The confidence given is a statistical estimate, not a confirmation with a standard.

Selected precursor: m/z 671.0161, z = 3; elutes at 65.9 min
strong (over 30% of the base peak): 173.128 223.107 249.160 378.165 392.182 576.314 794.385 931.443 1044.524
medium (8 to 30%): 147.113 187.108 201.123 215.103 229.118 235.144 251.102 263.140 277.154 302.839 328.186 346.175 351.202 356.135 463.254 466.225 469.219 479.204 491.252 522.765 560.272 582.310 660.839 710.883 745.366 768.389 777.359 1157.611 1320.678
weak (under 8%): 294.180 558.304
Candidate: LSYLDVYLIHW(+31.99)PQGFK - 90%
Mods: dioxidation on W11
Formula: C98H139N21O25
Monoisotopic mass: 2010.0251 Da
Precursor mass error: +0.7 ppm
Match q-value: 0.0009
Observed mass: 2010.026 Da
Order not shown by the fragments: L1-S2, Y3-V6, P12-Q13
Peak assignments: 147.11: y1, 173.13: a2, 187.11: internal DV-CO, 201.12: b2, 215.10: internal DV, 223.11: internal SY-CO, 229.12: internal LD, 235.14: internal VY-CO, 251.10: internal SY, 263.14: internal VY, 277.15: y2-NH3, 294.18: y2, 328.19: internal LDV, 346.18: b3-H2O, 351.20: y3, 356.14: internal HW(+31.99), 378.17: internal DVY, 392.18: internal YLD, 466.23: y7^2, 469.22: internal IHW(+31.99), 491.25: internal YLDV, 522.77: y8^2, 576.31: y5, 660.84: y10^2, 777.36: y6-NH3, 794.39: y6, 931.44: y7, 1044.52: y8, 1157.61: y9, 1320.68: y10

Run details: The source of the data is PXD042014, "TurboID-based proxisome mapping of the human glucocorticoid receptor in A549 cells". The sample derives from Homo sapiens. Sample conditions: strain: A549; material: cells; extract: streptavidin pull-down of biotinylated proteins. Cleaved with trypsin. Instrument: Q Exactive HF, HCD.